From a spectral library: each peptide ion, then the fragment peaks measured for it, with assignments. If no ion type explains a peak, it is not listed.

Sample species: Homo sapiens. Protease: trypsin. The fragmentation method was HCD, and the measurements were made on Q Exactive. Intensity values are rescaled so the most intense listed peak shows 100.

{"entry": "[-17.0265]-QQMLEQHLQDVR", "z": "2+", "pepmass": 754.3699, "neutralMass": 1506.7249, "peak_list": [[1234.554, 9, "b10"], [1137.602, 7, "y9"], [1024.520, 21, "y8"], [895.475, 18, "y7"], [878.377, 10, "b7"], [850.388, 6, "a7"], [767.417, 24, "y6"], [745.859, 5, "parent-NH3²⁺"], [630.360, 19, "y5"], [613.264, 5, "b5"], [517.272, 13, "y4"], [494.235, 6, "internal HLQD"], [484.222, 14, "b4"], [456.227, 7, "a4"], [389.214, 7, "y3"], [374.174, 6, "internal MLE"], [371.139, 46, "b3"], [343.142, 6, "a3"], [274.187, 100, "y2"], [257.161, 6, "y2-NH3"], [243.132, 6, "internal LE"], [240.098, 22, "b2"], [215.139, 6, "internal LE-CO"], [212.103, 17, "a2"], [175.119, 34, "y1"], [158.093, 6, "y1-NH3"], [110.072, 25, "imm(H)"], [104.053, 22, "imm(M)"], [102.055, 10, "imm(E)"], [101.071, 23, "imm(Q)"]]}
ID confidence: secure, 99%